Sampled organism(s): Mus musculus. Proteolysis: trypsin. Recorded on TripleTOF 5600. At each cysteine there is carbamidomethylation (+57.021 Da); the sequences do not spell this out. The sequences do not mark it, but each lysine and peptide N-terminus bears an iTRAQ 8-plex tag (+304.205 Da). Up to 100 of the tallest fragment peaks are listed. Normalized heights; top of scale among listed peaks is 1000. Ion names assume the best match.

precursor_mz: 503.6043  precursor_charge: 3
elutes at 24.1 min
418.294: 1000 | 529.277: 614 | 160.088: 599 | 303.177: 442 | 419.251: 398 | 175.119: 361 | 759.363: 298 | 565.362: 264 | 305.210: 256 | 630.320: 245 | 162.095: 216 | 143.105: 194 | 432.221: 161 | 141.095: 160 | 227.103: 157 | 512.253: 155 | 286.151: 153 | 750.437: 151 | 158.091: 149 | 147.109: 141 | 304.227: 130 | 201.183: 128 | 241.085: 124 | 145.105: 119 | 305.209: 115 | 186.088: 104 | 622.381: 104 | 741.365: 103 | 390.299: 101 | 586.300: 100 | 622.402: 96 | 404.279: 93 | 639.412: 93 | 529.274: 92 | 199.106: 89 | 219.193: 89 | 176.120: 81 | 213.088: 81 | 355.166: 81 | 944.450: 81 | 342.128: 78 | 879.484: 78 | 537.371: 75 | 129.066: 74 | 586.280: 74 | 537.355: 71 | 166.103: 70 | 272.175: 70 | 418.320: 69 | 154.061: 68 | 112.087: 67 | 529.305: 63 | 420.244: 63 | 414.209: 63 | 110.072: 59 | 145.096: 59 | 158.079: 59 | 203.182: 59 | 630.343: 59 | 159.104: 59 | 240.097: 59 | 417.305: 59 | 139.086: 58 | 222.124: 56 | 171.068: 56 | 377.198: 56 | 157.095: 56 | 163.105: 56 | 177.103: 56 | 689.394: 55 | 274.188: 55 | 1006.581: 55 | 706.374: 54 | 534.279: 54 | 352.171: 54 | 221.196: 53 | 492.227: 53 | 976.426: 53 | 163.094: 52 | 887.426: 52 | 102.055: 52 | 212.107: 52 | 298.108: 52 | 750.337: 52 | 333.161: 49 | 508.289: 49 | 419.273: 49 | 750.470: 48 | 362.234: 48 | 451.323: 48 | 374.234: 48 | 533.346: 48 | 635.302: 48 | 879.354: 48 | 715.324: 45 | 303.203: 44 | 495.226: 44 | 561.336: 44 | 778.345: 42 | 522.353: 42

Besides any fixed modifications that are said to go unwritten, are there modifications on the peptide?
No modification to report.

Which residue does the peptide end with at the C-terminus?
Arginine, written R.

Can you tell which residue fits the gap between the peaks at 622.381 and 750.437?
With a residue mass of 128.059, glutamine (Q) matches the gap of 128.056.

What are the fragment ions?
* 418.294 = b(1)
* 303.177 = y(2)
* 175.119 = y(1)
* 759.363 = y(6)
* 565.362 = b(2)
* 305.210 = cleaved tag
* 630.320 = y(5)
* 432.221 = y(3)
* 512.253 = y(4)-17
* 286.151 = y(2)-17
* 750.437 = b(4)
* 158.091 = y(1)-17
* 622.381 = b(3)
* 741.365 = y(6)-18
* 390.299 = a(1)
* 529.274 = y(4)
* 176.120 = y(1) iso1
* 944.450 = y(8)
* 879.484 = b(5)
* 537.371 = a(2)
* 112.087 = Imm-R-17
* 414.209 = y(3)-18
* 887.426 = y(7)
* 102.055 = Imm-E

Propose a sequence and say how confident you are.
LFGQETPEQR (confidence 0.99)

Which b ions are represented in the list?
b1, b2, b3, b4 and b5.

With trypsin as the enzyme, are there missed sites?
Zero.

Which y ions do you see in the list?
y1, y2, y3, y4, y5, y6, y7 and y8.

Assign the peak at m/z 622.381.
m/z 622.381 = b(3); the first 3 residues (LFG), charge 1+.